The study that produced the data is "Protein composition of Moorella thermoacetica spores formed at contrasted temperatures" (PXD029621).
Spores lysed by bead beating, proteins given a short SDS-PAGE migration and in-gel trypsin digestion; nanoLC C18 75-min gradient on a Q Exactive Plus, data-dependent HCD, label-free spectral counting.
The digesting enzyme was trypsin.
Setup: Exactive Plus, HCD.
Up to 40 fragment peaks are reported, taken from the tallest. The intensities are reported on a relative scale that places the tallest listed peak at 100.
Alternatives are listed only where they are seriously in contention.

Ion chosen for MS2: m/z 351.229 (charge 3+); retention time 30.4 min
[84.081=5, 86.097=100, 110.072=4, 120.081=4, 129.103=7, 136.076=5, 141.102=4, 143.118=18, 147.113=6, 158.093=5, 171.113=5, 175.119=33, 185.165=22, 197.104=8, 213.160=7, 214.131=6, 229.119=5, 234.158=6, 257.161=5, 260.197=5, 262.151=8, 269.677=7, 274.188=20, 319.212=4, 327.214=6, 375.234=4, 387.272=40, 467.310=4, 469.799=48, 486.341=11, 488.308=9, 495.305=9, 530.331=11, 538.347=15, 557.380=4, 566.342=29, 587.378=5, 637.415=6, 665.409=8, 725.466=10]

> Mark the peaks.
y1 = 175.12, y2 = 274.19, y3 = 387.27, y4 = 486.34, y5 = 557.38, y7 = 725.47, y9++ = 469.80, b2 = 171.11, b3 = 327.21, b5 = 495.31, b6 = 566.34, b7 = 665.41, y1-NH3 = 158.09, y2-NH3 = 257.16, a2 = 143.12, a5 = 467.31, a6 = 538.35, a7 = 637.42, int(VL-CO) = 185.17, int(VL) = 213.16, int(GR) = 214.13, immonium L/I = 86.10

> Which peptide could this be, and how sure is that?
#1 LGRPAAVLVR [99%]

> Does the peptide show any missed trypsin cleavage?
None.

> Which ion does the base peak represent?
The ion observed at m/z 86.097 is immonium L/I. It represents the immonium ion of leucine or isoleucine.

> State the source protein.
Diaminopimelate decarboxylase (lysA, Q2RIR2), residues 395 to 404 (other genes whose proteins hold it: 1).

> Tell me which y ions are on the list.
y1, y2, y3, y4, y5, y7 and y9.